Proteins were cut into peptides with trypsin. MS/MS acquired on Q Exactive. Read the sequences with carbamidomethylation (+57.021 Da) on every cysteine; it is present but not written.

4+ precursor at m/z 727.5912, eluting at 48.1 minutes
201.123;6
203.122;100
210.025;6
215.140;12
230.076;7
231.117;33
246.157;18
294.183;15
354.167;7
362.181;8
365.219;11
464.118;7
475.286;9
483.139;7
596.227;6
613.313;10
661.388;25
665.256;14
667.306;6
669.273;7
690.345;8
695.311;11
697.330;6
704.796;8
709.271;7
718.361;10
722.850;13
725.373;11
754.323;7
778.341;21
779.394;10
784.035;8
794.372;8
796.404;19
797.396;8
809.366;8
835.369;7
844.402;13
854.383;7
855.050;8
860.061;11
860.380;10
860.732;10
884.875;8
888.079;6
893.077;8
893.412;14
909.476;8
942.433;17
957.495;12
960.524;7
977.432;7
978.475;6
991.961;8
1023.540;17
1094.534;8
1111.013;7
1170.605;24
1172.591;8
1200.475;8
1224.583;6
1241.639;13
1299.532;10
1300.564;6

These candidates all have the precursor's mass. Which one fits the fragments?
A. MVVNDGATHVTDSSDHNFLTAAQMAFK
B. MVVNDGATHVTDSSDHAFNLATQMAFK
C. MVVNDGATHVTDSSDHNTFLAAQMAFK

Option B: MVVNDGATHVTDSSDHAFNLATQMAFK. Matching b and y ions: 9 for A, 14 for B and 9 for C.

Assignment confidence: secure, 99%
What each peak is:
mz,ion
201.123,int VT
203.122,a2+
230.076,int ND
231.117,b2+
294.183,y2+
365.219,y3+
725.373,y6+
796.404,y7+
860.061,y24+++
860.380,b17-H2O++
893.077,y25+++
893.412,y25+++ isotope
909.476,y8+
942.433,y17++
991.961,y18++
1023.540,y9+
1111.013,y20++
1170.605,y10+
1241.639,y11+